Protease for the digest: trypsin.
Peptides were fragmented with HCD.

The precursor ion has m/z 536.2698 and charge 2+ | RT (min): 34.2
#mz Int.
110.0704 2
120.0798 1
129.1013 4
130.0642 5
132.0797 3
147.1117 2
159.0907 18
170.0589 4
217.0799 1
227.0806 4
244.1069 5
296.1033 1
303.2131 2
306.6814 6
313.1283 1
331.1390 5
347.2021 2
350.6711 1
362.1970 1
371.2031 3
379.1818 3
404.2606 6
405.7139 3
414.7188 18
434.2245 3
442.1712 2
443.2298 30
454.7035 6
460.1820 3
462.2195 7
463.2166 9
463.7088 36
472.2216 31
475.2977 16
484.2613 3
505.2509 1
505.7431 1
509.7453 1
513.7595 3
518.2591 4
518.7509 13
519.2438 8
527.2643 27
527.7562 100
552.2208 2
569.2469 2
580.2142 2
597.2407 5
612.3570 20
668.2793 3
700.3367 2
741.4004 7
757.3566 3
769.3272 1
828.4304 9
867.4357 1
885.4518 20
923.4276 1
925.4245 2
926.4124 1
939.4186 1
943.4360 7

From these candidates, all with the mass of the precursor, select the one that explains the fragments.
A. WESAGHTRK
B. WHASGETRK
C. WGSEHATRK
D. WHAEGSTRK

WGSEHATRK, choice C.

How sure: high
Marked peaks: 110.0704 -> H immonium; 129.1013 -> y1-H2O; 147.1117 -> y1; 159.0907 -> W immonium; 217.0799 -> internal-SE; 244.1069 -> b2; 303.2131 -> y2; 306.6814 -> y5++; 313.1283 -> b3-H2O; 331.1390 -> b3; 362.1970 -> y6-H2O++; 371.2031 -> y6++; 404.2606 -> y3; 405.7139 -> y7-H2O++; 414.7188 -> y7++; 434.2245 -> y8-H2O++; 442.1712 -> b4-H2O; 443.2298 -> y8++; 454.7035 -> b8-NH3++; 460.1820 -> b4; 463.2166 -> b8++; 475.2977 -> y4; 527.2643 -> prec-H2O++; 527.7562 -> prec-NH3++; 569.2469 -> a5; 597.2407 -> b5; 612.3570 -> y5; 668.2793 -> b6; 741.4004 -> y6; 769.3272 -> b7; 828.4304 -> y7; 867.4357 -> y8-H2O; 885.4518 -> y8; 925.4245 -> b8